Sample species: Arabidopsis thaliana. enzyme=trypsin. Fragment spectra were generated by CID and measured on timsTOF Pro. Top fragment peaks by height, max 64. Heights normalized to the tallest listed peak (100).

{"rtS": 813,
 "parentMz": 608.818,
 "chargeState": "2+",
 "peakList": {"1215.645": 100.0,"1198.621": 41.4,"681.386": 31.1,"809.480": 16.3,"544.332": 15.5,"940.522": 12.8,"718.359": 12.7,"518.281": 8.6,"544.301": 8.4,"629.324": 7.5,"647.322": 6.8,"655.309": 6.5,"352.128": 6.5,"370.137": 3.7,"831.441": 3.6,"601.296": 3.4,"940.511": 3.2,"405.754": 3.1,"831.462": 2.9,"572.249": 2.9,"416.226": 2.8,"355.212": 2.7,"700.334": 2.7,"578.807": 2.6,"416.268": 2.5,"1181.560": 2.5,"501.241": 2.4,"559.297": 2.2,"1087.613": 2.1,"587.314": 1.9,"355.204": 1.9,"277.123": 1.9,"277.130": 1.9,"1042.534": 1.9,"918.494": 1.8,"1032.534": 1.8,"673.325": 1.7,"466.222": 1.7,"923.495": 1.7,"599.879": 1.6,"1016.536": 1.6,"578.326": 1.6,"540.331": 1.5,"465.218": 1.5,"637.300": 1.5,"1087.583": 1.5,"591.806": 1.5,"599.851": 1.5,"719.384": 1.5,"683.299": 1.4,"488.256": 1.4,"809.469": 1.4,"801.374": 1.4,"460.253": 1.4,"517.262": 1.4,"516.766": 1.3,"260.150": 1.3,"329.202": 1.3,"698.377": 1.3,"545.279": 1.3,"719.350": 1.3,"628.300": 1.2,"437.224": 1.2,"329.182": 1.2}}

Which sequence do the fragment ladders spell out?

Neutral mass 1215.621 Da (precursor m/z 608.818, 2+).

The y ladder begins at 19.018 (water plus a proton) and is read from the C-terminus:
y? 416.268: +397.250 = a gap, left open
y? 544.332: +128.064 = Q
y? 681.386: +137.054 = H
y? 809.469: +128.083 = K
y? 940.511: +131.042 = M
y? 1087.583: +147.072 = F
Going from the last y ion to the whole peptide (MH+): 129.05 = E

b fragments, read from the N-terminus, starting with one proton (1.007):
b2 277.123: +276.116 = perhaps E + F (order unknown)
b? 673.325: +396.202 = a gap, left open
b? 801.374: +128.049 = Q
b? 1042.534: +241.160 = perhaps K + L/I, or L/I + Q (order unknown)
Difference between MH+ less water and the last b ion: 156.08 = R

Reading, N- to C-terminus: EFMKHQ(241.160 Da)R (unresolved stretches are given as masses).

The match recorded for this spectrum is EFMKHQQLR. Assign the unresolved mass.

QL weighs 241.143, for the gap of 241.160.
The whole peptide comes to 1215.618 Da, against 1215.621 measured.

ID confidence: secure, 99%
Peak assignments:
b2 277.123
y3 416.268
b7++ 465.218
y8++ 544.301
y4 544.332
b5-H2O 655.309
b5 673.325
y5 681.386
b6 801.374
y6 809.469
y7-NH3 923.495
y7 940.511
b8 1042.534
y8 1087.583